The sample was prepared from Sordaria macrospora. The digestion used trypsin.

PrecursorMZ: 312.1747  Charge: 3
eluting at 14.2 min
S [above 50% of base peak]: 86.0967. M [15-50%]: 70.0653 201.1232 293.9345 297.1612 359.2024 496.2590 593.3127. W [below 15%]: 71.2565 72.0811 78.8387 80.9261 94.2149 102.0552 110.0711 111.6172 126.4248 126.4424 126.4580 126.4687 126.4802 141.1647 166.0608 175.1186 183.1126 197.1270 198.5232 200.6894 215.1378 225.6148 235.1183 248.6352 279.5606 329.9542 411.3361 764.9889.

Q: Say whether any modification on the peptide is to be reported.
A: No reportable modification.

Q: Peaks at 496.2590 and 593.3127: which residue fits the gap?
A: The step is 97.0537; proline (P) has residue mass 97.0528 and matches it.

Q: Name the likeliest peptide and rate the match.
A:
#1 LEVPHSPR (95%)

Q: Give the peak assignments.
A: 175.1186: y1 | 359.2024: y3 | 496.2590: y4 | 248.6352: y4^2 | 593.3127: y5 | 297.1612: y5^2 | 215.1378: a2 | 197.1270: int VP | 235.1183: int PH | 70.0653: P immonium | 72.0811: V immonium | 86.0967: L/I immonium | 102.0552: E immonium | 110.0711: H immonium